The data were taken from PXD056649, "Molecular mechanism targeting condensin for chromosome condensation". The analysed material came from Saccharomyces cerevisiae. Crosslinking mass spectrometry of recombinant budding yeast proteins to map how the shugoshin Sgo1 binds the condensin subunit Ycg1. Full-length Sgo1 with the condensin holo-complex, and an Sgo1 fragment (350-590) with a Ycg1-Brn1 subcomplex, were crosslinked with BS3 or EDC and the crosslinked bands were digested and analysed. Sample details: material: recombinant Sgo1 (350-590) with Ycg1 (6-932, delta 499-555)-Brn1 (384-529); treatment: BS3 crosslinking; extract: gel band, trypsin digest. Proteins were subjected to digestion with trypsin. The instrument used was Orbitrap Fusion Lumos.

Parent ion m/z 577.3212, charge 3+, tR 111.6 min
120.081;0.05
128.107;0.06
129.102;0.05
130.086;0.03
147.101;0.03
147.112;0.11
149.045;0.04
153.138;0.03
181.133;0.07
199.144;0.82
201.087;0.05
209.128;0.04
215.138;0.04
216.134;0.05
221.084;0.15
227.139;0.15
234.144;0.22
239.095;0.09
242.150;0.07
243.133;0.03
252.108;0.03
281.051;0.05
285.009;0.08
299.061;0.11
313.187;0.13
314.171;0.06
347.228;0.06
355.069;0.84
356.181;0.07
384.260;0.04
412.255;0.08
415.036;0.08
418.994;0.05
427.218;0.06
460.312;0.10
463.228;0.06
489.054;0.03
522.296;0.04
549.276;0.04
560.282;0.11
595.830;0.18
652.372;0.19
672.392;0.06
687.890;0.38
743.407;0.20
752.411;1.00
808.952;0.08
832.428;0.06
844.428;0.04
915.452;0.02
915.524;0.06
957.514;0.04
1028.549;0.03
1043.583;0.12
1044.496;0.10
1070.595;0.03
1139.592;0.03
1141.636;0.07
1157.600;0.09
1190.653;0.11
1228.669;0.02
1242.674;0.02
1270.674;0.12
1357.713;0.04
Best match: (ac)-AIEALFQSRPDILSK, probability 0.75
Measured neutral mass: 1728.942 Da
Identified fragments: immonium F = 120.081 | y1-H2O+ = 129.102 | y1-NH3+ = 130.086 | y1+ = 147.112 | a2+ = 199.144 | EA internal = 201.087 | b2-H2O+ = 209.128 | IE-CO internal = 215.138 | y2-H2O+ = 216.134 | b2+ = 227.139 | y2+ = 234.144 | IE internal = 243.133 | IEA internal = 314.171 | y3+ = 347.228 | b3+ = 356.181 | b4+ = 427.218 | y4+ = 460.312 | y9++ = 522.296 | y10++ = 595.830 | y11++ = 652.372 | y6+ = 672.392 | y12++ = 687.890 | y13-H2O++ = 743.407 | y13++ = 752.411 | y14++ = 808.952 | y8+ = 915.524 | y9+ = 1043.583 | y10+ = 1190.653